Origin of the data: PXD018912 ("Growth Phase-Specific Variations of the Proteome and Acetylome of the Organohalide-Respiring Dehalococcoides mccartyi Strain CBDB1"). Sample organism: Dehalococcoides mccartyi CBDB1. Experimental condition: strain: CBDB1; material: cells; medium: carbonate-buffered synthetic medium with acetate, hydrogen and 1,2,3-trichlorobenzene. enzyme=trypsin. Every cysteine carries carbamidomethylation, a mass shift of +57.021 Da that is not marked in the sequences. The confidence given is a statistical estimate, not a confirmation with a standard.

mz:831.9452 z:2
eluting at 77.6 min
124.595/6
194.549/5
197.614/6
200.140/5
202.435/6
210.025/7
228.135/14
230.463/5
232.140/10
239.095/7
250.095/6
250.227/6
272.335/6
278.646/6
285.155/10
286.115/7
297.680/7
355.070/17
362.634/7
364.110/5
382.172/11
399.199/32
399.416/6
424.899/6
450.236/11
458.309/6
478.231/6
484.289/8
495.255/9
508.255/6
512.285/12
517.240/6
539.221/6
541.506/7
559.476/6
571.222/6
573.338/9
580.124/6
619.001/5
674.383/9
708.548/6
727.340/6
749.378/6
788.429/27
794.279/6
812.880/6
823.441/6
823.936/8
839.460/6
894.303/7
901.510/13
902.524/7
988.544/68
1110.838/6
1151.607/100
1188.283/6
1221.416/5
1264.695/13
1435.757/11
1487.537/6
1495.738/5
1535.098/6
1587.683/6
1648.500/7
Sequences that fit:
1. INGNIYSINTDLIGR (prob. 99%)
PTMs: none
Monoisotopic mass: 1661.8737 Da
Share of listed intensity explained: 60%
Backbone bonds with an ion: 11 of 14
Organism: Dehalococcoides mccartyi
Precursor neutral mass: 1661.876 Da
Residues whose order the peaks leave open: I1-N2, G14-R15
Fragment matches:
- y2, 232.140
- y4, 458.309
- y5, 573.338
- y6, 674.383
- y7, 788.429
- y8, 901.510
- y9, 988.544
- y10, 1151.607
- y11, 1264.695
- y13, 1435.757
- b2, 228.135
- b3, 285.155
- b4, 399.199
- b5, 512.285
- b4-NH3, 382.172
- b5-NH3, 495.255
- a2, 200.140
- a5, 484.289
- precursor-NH3²⁺, 823.441
- internal-NGN, 286.115
- internal-NIYS, 478.231
- precursor-NH3²⁺+i, 823.936